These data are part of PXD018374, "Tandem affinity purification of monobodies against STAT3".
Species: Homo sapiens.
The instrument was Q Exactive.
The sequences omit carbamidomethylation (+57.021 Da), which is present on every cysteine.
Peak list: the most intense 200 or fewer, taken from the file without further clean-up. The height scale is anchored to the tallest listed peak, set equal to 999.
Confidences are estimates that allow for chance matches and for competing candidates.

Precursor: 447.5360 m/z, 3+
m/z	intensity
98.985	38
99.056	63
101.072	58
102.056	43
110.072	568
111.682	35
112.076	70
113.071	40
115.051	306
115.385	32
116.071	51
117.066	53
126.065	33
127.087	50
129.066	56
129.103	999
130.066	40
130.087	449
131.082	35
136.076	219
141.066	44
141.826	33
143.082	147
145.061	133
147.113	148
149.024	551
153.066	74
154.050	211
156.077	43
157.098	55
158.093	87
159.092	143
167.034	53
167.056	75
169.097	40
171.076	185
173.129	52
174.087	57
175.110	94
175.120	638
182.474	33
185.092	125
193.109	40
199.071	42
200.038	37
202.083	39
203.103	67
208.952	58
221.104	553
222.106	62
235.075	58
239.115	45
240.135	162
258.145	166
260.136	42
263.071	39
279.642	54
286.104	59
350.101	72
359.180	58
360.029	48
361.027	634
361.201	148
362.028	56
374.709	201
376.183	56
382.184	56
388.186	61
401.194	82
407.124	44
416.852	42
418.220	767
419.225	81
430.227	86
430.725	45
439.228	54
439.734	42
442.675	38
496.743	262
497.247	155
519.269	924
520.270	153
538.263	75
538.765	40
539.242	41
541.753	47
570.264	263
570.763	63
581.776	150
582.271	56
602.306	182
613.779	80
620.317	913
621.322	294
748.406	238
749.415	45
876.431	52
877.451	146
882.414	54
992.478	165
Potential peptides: {"GGSM[Oxidation]DEKTTGWR": "almost certain"}
Mods: oxidation on M4
Elemental formula: C54H85N17O21S
Calculated mass: 1339.5827 Da
Precursor error: +2.6 ppm
Matched intensity: 54%
Cleavages seen: 10 of 11
Order not fixed by the main ion series: none
Explained peaks:
- 519.269: y4
- 620.317: y5
- 418.220: y3
- 175.120: y1
- 115.051: b2
- 621.322: y5 isotope
- 570.264: y9 2+
- 496.743: y8 2+
- 748.406: y6
- 374.709: y6 2+
- 602.306: y5-H2O
- 258.145: int EK
- 992.478: y8
- 240.135: int EK-H2O
- 497.247: y8 2+ isotope
- 520.270: y4 isotope
- 581.776: y10-CH4SO 2+
- 361.201: y2
- 877.451: y7
- 159.092: imm W
- 145.061: int GS
- 185.092: int TT-H2O
- 175.110: int TT-CO
- 158.093: y1-NH3
- 430.227: y7-H2O 2+
- 401.194: y3-NH3
- 419.225: y3 isotope
- 613.779: y10 2+
- 538.263: y9-CH4SO 2+
- 350.101: int SM[Oxidation]D
- 203.103: int TT
- 570.763: y9 2+ isotope
- 235.075: int SM[Oxidation]
- 174.087: a3
- 582.271: y10-CH4SO 2+ isotope
- 439.228: y7 2+
- 117.066: int GS-CO
- 749.415: y6 isotope
- 430.725: y7-H2O 2+ isotope
- 407.124: int GSM[Oxidation]D
- 102.056: imm E
- 439.734: y7 2+ isotope
- 260.136: y4 2+
- 538.765: y9-CH4SO 2+ isotope
- 263.071: int M[Oxidation]D
- 202.083: b3